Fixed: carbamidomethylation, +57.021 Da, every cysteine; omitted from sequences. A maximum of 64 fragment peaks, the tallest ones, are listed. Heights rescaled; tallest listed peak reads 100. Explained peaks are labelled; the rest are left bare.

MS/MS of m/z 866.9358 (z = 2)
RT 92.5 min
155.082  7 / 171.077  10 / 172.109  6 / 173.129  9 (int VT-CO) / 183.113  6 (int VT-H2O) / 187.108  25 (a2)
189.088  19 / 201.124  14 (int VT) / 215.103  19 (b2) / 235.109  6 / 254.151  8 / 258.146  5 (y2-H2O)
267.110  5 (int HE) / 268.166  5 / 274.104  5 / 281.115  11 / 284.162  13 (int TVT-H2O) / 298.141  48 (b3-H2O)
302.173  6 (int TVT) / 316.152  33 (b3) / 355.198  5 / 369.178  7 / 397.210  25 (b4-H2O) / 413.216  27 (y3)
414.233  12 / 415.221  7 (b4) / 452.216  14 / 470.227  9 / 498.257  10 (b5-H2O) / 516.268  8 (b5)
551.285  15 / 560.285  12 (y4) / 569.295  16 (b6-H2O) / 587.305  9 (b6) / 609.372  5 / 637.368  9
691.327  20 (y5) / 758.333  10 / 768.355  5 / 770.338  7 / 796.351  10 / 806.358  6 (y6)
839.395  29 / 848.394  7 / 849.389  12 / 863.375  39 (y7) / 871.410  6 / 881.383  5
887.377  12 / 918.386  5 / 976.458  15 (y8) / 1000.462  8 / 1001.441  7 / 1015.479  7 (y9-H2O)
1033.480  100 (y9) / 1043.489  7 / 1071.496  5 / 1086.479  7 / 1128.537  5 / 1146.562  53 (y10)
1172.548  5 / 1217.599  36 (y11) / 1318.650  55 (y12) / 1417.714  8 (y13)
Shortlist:
1. DVTVTAIGIGDMFHEK (99%)
PTMs: none; Molecular formula: C76H121N19O25S; Cleavages seen: 12 of 15; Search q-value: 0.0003; Organism: Homo sapiens; Measured neutral mass: 1731.857 Da; Order not fixed by the main ion series: D1-V2, H14-K16

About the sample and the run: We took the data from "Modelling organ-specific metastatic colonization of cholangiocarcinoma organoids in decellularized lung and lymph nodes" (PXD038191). The sample under study is from Homo sapiens. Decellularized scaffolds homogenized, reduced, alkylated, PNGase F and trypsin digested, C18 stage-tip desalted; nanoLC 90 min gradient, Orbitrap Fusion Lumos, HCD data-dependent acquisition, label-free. Recorded for this sample: material: decellularized lung tissue. enzyme=trypsin. Precursors were fragmented using HCD; instrument: Orbitrap Fusion Lumos.